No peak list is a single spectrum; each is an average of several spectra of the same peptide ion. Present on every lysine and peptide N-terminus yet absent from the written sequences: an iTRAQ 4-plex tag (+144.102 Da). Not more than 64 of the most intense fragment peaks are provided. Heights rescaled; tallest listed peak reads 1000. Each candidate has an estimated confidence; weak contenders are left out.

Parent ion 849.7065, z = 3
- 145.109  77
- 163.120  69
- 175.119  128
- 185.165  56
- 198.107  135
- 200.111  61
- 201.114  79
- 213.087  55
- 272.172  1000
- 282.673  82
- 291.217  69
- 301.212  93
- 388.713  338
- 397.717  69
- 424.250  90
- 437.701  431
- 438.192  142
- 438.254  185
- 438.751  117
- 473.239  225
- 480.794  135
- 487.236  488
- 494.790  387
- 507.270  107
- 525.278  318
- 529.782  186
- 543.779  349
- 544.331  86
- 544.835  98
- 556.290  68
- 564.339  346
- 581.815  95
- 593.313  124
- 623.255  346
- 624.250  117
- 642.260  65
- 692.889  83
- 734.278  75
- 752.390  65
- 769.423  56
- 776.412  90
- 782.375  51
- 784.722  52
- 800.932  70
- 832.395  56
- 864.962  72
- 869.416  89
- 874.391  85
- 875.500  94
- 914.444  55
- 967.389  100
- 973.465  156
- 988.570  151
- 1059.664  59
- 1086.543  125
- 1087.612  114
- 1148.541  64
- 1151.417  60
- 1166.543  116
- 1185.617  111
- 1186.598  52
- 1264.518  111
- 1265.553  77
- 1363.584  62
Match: RPPS[Phospho]PDVIVLS[Phospho]DSEQPSS[Phospho]PR
Estimated confidence: 90%
Competing matches: RPPS[Phospho]PDVIVLS[Phospho]DSEQPS[Phospho]SPR [5%]
The peaks do not settle the modification site.
Modified residues: phosphorylation on S4, phosphorylation on S11 and phosphorylation on S18; Calculated monoisotopic mass: 2546.0978 Da; Share of listed intensity explained: 63%; Bonds covered: 9 of 19; Source protein: Transcriptional repressor p66 alpha (Gatad2a, Q8CHY6); Position in protein: 93-112; Taxon: Mus musculus; Order taken from the database: P2-D6, L10-D12, S13-Q15, P16-S18
Explained peaks under the best match: [(145.109, "intact tag"), (175.119, "y1"), (213.087, "PD internal"), (272.172, "y2"), (282.673, "b4-98^2"), (301.212, "b1"), (388.713, "b6-98^2"), (437.701, "b6^2"), (487.236, "b7^2"), (494.790, "b8-98^2"), (525.278, "y5-98"), (543.779, "b8^2"), (564.339, "b4-98"), (593.313, "b9^2"), (623.255, "y5"), (624.250, "y5+i"), (776.412, "b6-98"), (782.375, "y7-98"), (869.416, "y8-98"), (874.391, "b6"), (967.389, "y8"), (973.465, "b7"), (988.570, "b8-98"), (1086.543, "b8"), (1185.617, "b9"), (1264.518, "y11-98"), (1363.584, "y12-98")]

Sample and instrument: The sample originates from Mus musculus. Fragmentation: HCD.